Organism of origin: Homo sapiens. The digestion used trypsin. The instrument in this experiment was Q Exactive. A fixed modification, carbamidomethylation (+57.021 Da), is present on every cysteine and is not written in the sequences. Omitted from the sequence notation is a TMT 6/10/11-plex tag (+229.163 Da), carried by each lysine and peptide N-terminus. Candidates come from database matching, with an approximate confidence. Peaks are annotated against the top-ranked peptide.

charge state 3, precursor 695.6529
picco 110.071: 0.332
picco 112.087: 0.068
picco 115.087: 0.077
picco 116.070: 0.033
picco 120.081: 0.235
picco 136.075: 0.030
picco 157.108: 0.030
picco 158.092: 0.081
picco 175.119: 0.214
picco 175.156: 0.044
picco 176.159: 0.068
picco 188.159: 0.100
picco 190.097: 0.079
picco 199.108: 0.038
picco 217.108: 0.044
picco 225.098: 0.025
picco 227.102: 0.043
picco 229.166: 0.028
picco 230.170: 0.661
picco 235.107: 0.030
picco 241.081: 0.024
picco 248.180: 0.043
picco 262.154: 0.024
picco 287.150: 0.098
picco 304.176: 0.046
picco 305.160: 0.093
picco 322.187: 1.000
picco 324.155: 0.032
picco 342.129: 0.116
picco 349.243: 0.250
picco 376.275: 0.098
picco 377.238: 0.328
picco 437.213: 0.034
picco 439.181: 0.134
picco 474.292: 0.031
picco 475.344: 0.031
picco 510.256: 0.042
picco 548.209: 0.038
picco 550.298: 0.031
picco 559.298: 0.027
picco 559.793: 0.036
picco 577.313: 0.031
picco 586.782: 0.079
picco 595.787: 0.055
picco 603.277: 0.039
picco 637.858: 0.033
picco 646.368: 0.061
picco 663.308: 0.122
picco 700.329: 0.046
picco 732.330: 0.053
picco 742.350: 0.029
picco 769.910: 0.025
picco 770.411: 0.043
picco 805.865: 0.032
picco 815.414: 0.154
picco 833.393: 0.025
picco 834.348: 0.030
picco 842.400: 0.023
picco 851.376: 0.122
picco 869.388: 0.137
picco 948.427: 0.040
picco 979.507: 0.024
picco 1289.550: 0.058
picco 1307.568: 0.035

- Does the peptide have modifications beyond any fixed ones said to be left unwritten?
  Yes, modified as follows: phosphorylation on S9.

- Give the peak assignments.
  110.071: Imm-H, 112.087: Imm-R-17, 120.081: Imm-F, 157.108: y1-18, 158.092: y1-17, 175.119: y1, 199.108: int(PE-28), 227.102: int(PE), 230.170: intact tag, 304.176: y2-18, 305.160: y2-17, 322.187: y2, 324.155: int(PPE), 342.129: int(PED), 349.243: a1, 377.238: b1, 437.213: y3, 439.181: int(PPED), 474.292: b2, 559.793: b7(2+), 586.782: y9-98(2+), 663.308: y5, 732.330: y6-98, 742.350: int(PPEDFR), 805.865: y13-98(2+), 815.414: b5, 833.393: b12-98(2+), 869.388: y7-98

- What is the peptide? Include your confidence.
  FPPEDFRHS(ph)PEDFR (0.99)

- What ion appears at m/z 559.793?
  That's b7(2+) at m/z 559.793, in other words the first 7 residues (FPPEDFR), charge 2+.

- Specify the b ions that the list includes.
  b1, b2, b5 and b7.